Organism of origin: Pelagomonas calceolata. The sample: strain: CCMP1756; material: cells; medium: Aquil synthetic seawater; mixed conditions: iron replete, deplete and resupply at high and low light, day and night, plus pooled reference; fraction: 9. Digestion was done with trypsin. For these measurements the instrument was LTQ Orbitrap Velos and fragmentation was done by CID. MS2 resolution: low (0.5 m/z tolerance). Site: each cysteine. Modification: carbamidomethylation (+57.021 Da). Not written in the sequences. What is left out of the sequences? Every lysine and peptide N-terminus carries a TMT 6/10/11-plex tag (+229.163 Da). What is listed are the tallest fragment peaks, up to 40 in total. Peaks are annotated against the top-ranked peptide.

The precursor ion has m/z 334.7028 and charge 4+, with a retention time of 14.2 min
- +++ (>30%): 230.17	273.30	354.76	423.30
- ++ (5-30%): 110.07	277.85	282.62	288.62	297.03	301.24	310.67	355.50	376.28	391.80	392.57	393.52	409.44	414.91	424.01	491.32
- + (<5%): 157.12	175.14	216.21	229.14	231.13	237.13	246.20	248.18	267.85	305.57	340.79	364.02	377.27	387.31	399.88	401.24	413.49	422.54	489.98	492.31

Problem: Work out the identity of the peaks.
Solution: a1 at 273.30, b6^2 at 423.30, b5^2 at 354.76, b6^3 at 282.62, y1 at 376.28, y2 at 491.32, b3^2 at 277.85, y5^2 at 391.80, b1 at 301.24, immonium H at 110.07, y1 iso1 at 377.27, y2 iso1 at 492.31

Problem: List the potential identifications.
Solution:
  APRPGHDK [near certain]

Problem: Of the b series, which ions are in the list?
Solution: b1, b3, b5 and b6.

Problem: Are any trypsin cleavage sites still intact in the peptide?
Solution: Zero.